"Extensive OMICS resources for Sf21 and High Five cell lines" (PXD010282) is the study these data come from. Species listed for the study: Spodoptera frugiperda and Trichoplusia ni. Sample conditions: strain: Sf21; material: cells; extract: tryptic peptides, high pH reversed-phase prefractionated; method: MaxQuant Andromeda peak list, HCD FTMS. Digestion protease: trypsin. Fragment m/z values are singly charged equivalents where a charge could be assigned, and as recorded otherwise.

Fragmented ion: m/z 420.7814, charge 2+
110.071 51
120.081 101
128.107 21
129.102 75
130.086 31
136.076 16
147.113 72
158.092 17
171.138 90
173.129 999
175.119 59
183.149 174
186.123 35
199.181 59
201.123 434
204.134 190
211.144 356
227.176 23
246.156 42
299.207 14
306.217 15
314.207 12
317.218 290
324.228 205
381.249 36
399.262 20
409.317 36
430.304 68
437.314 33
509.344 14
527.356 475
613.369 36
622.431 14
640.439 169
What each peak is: {"y1-18": 129.102, "y1-17": 130.086, "y1": 147.113, "a2": 173.129, "internal LP-28": 183.149, "y2-18": 186.123, "internal LL-28": 199.181, "b2": 201.123, "y2": 204.134, "internal LP": 211.144, "internal LL": 227.176, "y3-18": 299.207, "b3": 314.207, "y3": 317.218, "internal LLP": 324.228, "internal PLIG": 381.249, "y4": 430.304, "internal LLPL": 437.314, "y5": 527.356, "y6": 640.439}
Best hit: SLLPLIGK (0.99)
Formula: C40H73N9O10; Share of listed intensity explained: 88%; Bond coverage: 6 of 7; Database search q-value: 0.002; Organism: Spodoptera frugiperda; Measured neutral mass: 839.548 Da